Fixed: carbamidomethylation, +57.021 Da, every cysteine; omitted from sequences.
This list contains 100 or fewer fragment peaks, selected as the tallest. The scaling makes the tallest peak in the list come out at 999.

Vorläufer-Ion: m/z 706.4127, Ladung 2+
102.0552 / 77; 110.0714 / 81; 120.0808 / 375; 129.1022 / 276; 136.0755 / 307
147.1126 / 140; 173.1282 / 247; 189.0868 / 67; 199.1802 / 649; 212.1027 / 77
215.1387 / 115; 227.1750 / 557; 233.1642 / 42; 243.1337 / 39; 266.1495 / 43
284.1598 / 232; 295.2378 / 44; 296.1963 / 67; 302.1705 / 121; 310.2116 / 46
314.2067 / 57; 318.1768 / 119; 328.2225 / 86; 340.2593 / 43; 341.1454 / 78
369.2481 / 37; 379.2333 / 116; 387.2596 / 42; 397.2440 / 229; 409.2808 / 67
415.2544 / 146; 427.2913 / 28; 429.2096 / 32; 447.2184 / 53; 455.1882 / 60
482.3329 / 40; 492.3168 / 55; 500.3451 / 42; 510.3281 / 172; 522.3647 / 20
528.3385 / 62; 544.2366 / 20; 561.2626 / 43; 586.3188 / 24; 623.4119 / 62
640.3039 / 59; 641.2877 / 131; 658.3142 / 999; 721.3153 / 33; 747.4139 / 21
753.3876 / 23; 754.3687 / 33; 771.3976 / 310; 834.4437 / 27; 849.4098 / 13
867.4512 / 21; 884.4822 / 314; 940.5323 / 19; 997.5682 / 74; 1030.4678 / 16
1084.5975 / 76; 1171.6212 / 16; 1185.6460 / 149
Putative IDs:
- ILTSILLPNENGK	99%
PTMs: none
Formula: C63H110N16O20
Calculated monoisotopic mass: 1410.8082 Da
Precursor error: +1.9 ppm
Matched intensity: 78%
Backbone bonds with an ion: 10 of 12
Source protein: BPI fold-containing family B member 1 (BPIFB1, Q8SPF8)
Species: Bos taurus
Measured neutral mass: 1410.811 Da
Interpreted peaks: y1 = 147.11 | y3 = 318.18 | y4 = 447.22 | y5 = 561.26 | y6 = 658.31 | y7 = 771.40 | y8 = 884.48 | y9 = 997.57 | y10 = 1084.60 | y11 = 1185.65 | b2 = 227.18 | b3 = 328.22 | b4 = 415.25 | b5 = 528.34 | y1-H2O = 129.10 | y4-H2O = 429.21 | y5-NH3 = 544.24 | y6-H2O = 640.30 | y6-NH3 = 641.29 | y7-H2O = 753.39 | y7-NH3 = 754.37 | y8-NH3 = 867.45 | b3-H2O = 310.21 | b4-H2O = 397.24 | b5-H2O = 510.33 | b6-H2O = 623.41 | a2 = 199.18 | a4 = 387.26 | a5 = 500.35 | int TS = 189.09 | int PN = 212.10 | int LT = 215.14 | int LTS-H2O = 284.16 | int SIL-H2O = 296.20 | int LTS = 302.17 | int SIL = 314.21 | int ILL = 340.26 | int PNE = 341.15 | int SILL = 427.29 | int PNEN = 455.19 | imm E = 102.06

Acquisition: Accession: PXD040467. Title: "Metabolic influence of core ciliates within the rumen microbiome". The biological material was derived from Bos taurus. Conditions of this sample: material: rumen fluid; extract: SDS lysate, in-gel tryptic digest. Cleaved with trypsin. Analysis was carried out on Q Exactive HF.